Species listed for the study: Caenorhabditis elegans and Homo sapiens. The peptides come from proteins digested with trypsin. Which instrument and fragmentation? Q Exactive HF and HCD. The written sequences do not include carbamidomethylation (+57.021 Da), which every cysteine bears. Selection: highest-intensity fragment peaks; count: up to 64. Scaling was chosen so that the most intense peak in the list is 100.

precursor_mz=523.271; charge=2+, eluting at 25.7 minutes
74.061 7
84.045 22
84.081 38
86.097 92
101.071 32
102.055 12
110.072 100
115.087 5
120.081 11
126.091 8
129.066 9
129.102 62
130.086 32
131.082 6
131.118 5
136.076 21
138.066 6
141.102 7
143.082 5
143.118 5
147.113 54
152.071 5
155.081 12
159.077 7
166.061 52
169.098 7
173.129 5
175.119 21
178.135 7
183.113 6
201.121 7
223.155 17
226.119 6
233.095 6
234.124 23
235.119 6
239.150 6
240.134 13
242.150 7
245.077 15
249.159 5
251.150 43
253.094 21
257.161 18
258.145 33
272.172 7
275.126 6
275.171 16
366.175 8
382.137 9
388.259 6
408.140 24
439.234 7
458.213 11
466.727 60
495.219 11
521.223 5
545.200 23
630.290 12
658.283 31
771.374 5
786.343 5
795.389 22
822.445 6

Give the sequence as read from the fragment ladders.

The precursor at m/z 523.271, charge 2+, has a neutral mass of 1044.527 Da.

The y series goes from the C-terminus, and its starting value is water plus a proton (19.018):
y1 147.113: +128.095 = K
y2 275.171: +128.058 = Q
y3 388.259: +113.088 = L/I
y? 795.389: +407.130 = a gap of unknown composition
Spacing between the final y ion and MH+: 250.15 = a gap that may be H + L/I (this step gives no order)

The b series is read from the N-terminus and starts from a proton (1.007):
b2 251.150: +250.143 = a gap that may be H + L/I (this step gives no order)
b3 366.175: +115.025 = D
b4 495.219: +129.044 = E
b5 658.283: +163.064 = Y
b6 771.374: +113.091 = L/I
(MH+ - H2O) less the final b ion: 256.15 = a gap that may be K + Q (this step gives no order)

Result: {250.143}DEYLQK, incomplete where a mass is shown. L = Leu or Ile.

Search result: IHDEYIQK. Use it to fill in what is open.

IH accounts for the 250.143 gap (calc. 250.143).
Peptide mass: 1044.524 Da (calculated).

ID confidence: firm
Ions assigned: [(110.07, "H immonium"), (86.10, "L/I immonium"), (129.10, "y1-18"), (466.73, "y7^2"), (147.11, "y1"), (251.15, "b2"), (84.08, "K-17 immonium"), (258.15, "y2-17"), (101.07, "Q immonium"), (130.09, "y1-17"), (658.28, "b5"), (408.14, "internal DEY"), (545.20, "internal HDEY"), (795.39, "y6"), (84.05, "E-18 immonium"), (253.09, "internal HD"), (136.08, "Y immonium"), (257.16, "y2-18"), (223.16, "a2"), (275.17, "y2"), (245.08, "internal DE"), (630.29, "a5"), (102.06, "E immonium"), (458.21, "y7-17^2"), (495.22, "b4"), (382.14, "internal HDE"), (366.18, "b3"), (242.15, "internal IQ"), (388.26, "y3"), (521.22, "internal DEYI"), (771.37, "b6")]